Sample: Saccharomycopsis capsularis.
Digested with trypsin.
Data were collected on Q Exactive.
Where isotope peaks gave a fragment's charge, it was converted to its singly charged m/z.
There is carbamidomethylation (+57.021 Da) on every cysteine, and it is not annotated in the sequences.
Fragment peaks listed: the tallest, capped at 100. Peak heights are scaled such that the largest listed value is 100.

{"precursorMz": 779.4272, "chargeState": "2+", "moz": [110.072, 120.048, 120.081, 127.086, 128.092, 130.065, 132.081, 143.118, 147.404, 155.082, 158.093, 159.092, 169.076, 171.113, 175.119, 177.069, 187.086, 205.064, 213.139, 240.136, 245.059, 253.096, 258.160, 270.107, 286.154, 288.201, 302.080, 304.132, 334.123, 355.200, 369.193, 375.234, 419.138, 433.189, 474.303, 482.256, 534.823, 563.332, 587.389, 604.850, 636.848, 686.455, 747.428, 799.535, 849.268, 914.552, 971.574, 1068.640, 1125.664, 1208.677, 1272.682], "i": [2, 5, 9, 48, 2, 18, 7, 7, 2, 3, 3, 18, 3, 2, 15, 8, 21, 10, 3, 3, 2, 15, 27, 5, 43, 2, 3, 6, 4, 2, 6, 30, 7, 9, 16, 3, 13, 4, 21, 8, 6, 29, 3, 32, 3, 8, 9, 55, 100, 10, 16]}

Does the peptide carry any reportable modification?
Yes; oxidation on M3.

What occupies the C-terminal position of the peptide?
Arginine (R).

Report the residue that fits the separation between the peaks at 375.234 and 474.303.
The gap amounts to 99.069; the matching residue is valine (V) at residue mass 99.068.

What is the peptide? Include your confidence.
VWM[Oxidation]GPGDIVLVSLR
Assignment confidence: 99%

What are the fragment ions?
1125.664 y11 | 1068.640 y10 | 127.086 int. GP-CO | 286.154 b2 | 799.535 y7 | 375.234 y3 | 686.455 y6 | 258.160 a2 | 587.389 y5 | 159.092 imm. W | 1272.682 y12 | 474.303 y4 | 175.119 y1 | 534.823 y10²⁺ | 205.064 int. M[Oxidation]G | 433.189 b3 | 971.574 y9 | 604.850 y12-CH4SO²⁺ | 177.069 int. M[Oxidation]G-CO | 914.552 y8 | 369.193 b3-CH4SO | 636.848 y12²⁺ | 270.107 int. PGD | 334.123 int. WM[Oxidation] | 563.332 y11²⁺ | 747.428 precursor-CH4SO²⁺ | 155.082 int. GP | 158.093 y1-NH3 | 482.256 int. PGDIV | 288.201 y2 | 128.092 int. GP-CO isotope

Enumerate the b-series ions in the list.
b2 and b3.

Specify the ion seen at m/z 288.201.
At m/z 288.201 the ion is y2, which denotes the last 2 residues (LR), charge 1+.